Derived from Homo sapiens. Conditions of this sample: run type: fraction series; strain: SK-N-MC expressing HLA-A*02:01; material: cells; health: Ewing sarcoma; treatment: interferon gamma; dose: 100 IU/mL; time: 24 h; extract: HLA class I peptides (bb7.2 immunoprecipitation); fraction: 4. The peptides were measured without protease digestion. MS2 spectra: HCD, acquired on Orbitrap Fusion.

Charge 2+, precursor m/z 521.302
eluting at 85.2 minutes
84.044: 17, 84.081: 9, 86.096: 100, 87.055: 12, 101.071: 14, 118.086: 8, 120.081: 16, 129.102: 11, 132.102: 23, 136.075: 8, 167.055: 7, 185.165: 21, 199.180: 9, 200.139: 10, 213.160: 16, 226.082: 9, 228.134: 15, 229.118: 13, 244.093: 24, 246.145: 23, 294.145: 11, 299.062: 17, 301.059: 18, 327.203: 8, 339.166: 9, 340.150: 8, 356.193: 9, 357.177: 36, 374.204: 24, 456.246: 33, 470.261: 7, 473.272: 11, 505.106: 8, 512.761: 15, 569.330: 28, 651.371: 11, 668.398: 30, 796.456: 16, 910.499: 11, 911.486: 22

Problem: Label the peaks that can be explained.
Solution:
84.04 immonium E-H2O
86.10 immonium L/I
87.06 immonium N
101.07 immonium Q
132.10 y1+
185.17 a2+
213.16 b2+
226.08 internal-NE-H2O
228.13 y2-H2O+
229.12 y2-NH3+
244.09 internal-NE
246.15 y2+
327.20 b3+
356.19 y3-H2O+
357.18 y3-NH3+
374.20 y3+
456.25 b4+
470.26 internal-LNEL
473.27 y4+
569.33 b5+
651.37 b6-NH3+
668.40 b6+
796.46 b7+
910.50 b8+

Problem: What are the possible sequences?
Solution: VLNELVQNL (almost certain, 99%)